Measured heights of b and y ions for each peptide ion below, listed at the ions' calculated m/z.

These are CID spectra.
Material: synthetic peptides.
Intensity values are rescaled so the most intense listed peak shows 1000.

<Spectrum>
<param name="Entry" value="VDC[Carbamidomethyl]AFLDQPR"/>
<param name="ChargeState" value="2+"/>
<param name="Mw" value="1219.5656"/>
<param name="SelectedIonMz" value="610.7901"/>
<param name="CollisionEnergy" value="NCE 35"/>
<Mz>175.1190 215.1026 272.1717 375.1333 388.2085 400.2303 423.7271 446.1704 503.7424 515.2573 561.2559 593.2388 628.3413 706.3229 775.4097 821.3498 846.4468 949.4084 1006.4775 1046.4612 1121.5044</Mz>
<h>15 38 545 220 7 472 3 213 937 880 75 489 1000 443 982 320 420 516 137 16 28</h>
<ion>"y1" "b2" "y2" "b3" "y6^2+" "y3" "y7^2+" "b4" "y8^2+" "y4" "y9^2+" "b5" "y5" "b6" "y6" "b7" "y7" "b8" "y8" "b9" "y9"</ion>
</Spectrum>

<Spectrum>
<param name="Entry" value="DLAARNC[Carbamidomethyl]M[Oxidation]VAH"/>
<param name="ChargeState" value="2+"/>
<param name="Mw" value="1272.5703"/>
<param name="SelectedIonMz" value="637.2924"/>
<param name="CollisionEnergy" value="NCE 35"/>
<Mz>227.1139 229.1183 264.1505 300.1554 317.1278 321.1719 326.1823 371.1925 374.1493 401.1872 452.1998 473.2177 474.7049 487.7184 523.2369 524.2391 527.2936 559.7577 579.7790 641.3365 747.2913 801.3672 903.3924 948.4026 974.4295 1045.4666 1047.4711 1118.5082 1158.5507</Mz>
<h>136 28 2 32 2 2 45 13 8 17 31 32 99 47 119 103 91 82 669 13 50 56 36 107 33 25 255 1000 1</h>
<ion>"y2" "b2" "b5^2+" "b3" "y5^2+" "b6^2+" "y3" "b4" "y6^2+" "b7^2+" "y7^2+" "y4" "b8^2+" "y8^2+" "y9^2+" "b9^2+" "b5" "b10^2+" "y10^2+" "b6" "y6" "b7" "y7" "b8" "y8" "y9" "b9" "b10" "y10"</ion>
</Spectrum>

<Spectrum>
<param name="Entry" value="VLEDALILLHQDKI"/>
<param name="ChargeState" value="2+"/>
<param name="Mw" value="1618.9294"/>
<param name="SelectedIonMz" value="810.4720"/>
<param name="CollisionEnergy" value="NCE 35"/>
<Mz>260.1969 342.2024 375.2238 457.2293 490.3004 503.2824 528.2664 582.3610 623.3637 640.3413 641.3505 704.3958 744.9247 753.4254 754.4345 760.9377 866.5094 867.5186 979.5935 980.6027 1092.6776 1117.6616 1163.7147 1245.7201 1278.7416 1360.7471 1407.7842</Mz>
<h>29 34 56 50 9 205 129 50 154 938 516 317 133 1000 947 152 785 750 621 448 228 334 140 138 86 379 169</h>
<ion>"y2" "b3" "y3" "b4" "y8^2+" "y4" "b5" "y10^2+" "b11^2+" "y5" "b6" "y12^2+" "b13^2+" "y6" "b7" "y13^2+" "y7" "b8" "y8" "b9" "y9" "b10" "y10" "b11" "y11" "b12" "y12"</ion>
</Spectrum>

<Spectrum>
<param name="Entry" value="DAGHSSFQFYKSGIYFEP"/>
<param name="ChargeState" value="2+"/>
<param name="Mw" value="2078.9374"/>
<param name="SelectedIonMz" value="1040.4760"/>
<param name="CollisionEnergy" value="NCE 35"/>
<Mz>381.1517 392.1816 468.1837 552.2740 555.2158 555.2449 625.8082 634.7884 668.3290 678.3044 702.2842 706.8151 725.3505 763.3572 763.3718 812.3825 830.3428 844.8888 850.4037 918.4230 918.9332 940.4775 947.4440 977.4112 982.9443 982.9625 1103.5408 1140.4745 1250.6093 1268.5695 1355.6014 1378.6677 1412.6229 1525.7070 1525.7362 1612.7682 1688.7704 1699.8003 1835.8387 1836.8591</Mz>
<h>15 4 22 4 30 30 2 5 7 7 40 11 6 15 15 172 136 37 3 136 136 63 40 155 1000 1000 43 216 42 79 29 20 9 100 100 20 34 27 15 4</h>
<ion>"b4" "y3" "b5" "y9^2+" "b6" "y4" "y10^2+" "b11^2+" "y5" "b12^2+" "b7" "b13^2+" "y6" "b14^2+" "y12^2+" "y7" "b8" "b15^2+" "y14^2+" "b16^2+" "y15^2+" "y8" "y16^2+" "b9" "b17^2+" "y17^2+" "y9" "b10" "y10" "b11" "b12" "y11" "b13" "b14" "y12" "y13" "b15" "y14" "b16" "y15"</ion>
</Spectrum>

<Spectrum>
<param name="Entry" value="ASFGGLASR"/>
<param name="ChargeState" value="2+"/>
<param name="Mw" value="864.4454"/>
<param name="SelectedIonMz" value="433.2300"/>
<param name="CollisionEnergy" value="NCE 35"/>
<Mz>159.0764 175.1190 252.1505 262.1510 280.6612 306.1448 333.1881 354.1954 363.1663 397.7114 420.1878 446.2722 503.2936 533.2719 560.3151 604.3090 691.3409 707.3835 794.4155</Mz>
<h>114 47 1 153 1 25 271 1000 122 124 56 98 267 85 476 52 17 357 8</h>
<ion>"b2" "y1" "y5^2+" "y2" "y6^2+" "b3" "y3" "y7^2+" "b4" "y8^2+" "b5" "y4" "y5" "b6" "y6" "b7" "b8" "y7" "y8"</ion>
</Spectrum>

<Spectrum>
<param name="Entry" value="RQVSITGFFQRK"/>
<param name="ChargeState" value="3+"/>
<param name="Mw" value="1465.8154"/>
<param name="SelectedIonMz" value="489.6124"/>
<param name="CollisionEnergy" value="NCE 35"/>
<Mz>143.0871 147.1128 152.1106 192.6213 216.1399 236.1373 285.1670 289.6741 292.6794 303.2139 343.2032 363.2083 371.7140 384.2354 391.7190 431.2725 442.2429 445.2481 471.2674 498.7849 518.7823 542.3009 578.3409 582.8116 584.3515 591.8351 655.8644 660.8622 685.3992 725.4093 742.4206 782.4308 883.4785 889.4890 996.5625 1036.5575 1083.5946 1164.6160 1182.6630</Mz>
<h>1 14 4 2 16 59 66 277 9 146 259 440 24 124 472 469 918 39 615 18 10 33 1000 18 938 33 60 412 278 302 584 599 234 205 15 17 12 4 9</h>
<ion>"b2^2+" "y1" "y2^2+" "b3^2+" "y3^2+" "b4^2+" "b2" "y4^2+" "b5^2+" "y2" "b6^2+" "y5^2+" "b7^2+" "b3" "y6^2+" "y3" "y7^2+" "b8^2+" "b4" "y8^2+" "b9^2+" "y9^2+" "y4" "b10^2+" "b5" "y10^2+" "y11^2+" "b11^2+" "b6" "y5" "b7" "y6" "y7" "b8" "y8" "b9" "y9" "b10" "y10"</ion>
</Spectrum>

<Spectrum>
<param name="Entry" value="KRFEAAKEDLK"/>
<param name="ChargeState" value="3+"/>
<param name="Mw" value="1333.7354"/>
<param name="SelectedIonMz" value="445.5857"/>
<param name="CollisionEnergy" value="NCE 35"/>
<Mz>143.1053 147.1128 188.1155 260.1969 281.1608 285.2033 316.6794 316.6843 352.1979 352.2029 375.2238 387.7214 416.2454 432.2718 452.2427 480.7667 504.2664 525.7769 538.2802 561.3143 594.8222 603.8275 632.3515 632.3614 703.3886 703.3985 774.4356 831.4835 903.4782</Mz>
<h>1 38 1 344 2 4 13 13 15 15 9 45 42 18 3 20 23 6 1000 24 193 200 25 25 27 27 2 4 1</h>
<ion>"b2^2+" "y1" "y3^2+" "y2" "b4^2+" "b2" "b5^2+" "y5^2+" "b6^2+" "y6^2+" "y3" "y7^2+" "b7^2+" "b3" "y8^2+" "b8^2+" "y4" "y9^2+" "b9^2+" "b4" "b10^2+" "y10^2+" "b5" "y5" "b6" "y6" "y7" "b7" "y8"</ion>
</Spectrum>